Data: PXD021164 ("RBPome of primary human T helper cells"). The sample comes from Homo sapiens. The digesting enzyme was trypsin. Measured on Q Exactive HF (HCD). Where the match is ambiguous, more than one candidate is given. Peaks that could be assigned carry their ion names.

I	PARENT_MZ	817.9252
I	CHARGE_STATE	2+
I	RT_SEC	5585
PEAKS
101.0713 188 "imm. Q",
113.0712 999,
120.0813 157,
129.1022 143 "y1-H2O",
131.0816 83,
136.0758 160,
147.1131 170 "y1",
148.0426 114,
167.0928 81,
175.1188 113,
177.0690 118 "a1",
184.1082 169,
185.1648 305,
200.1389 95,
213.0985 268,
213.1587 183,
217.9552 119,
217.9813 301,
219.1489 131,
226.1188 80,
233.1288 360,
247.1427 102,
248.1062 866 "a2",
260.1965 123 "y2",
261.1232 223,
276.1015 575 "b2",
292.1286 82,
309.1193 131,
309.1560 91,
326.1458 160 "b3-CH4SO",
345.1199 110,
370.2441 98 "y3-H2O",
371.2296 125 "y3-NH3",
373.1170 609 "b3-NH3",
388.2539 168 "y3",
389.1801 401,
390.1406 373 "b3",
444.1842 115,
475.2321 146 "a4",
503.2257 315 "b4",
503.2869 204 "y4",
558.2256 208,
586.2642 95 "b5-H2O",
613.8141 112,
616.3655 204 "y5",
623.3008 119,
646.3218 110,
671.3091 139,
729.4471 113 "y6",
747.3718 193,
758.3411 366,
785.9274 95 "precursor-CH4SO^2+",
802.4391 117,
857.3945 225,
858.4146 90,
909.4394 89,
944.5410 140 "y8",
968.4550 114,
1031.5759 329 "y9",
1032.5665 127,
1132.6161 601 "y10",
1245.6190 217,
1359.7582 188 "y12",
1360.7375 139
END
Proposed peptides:
1. (cam)-M(ox)ANITSSQILDQLK, probability 60%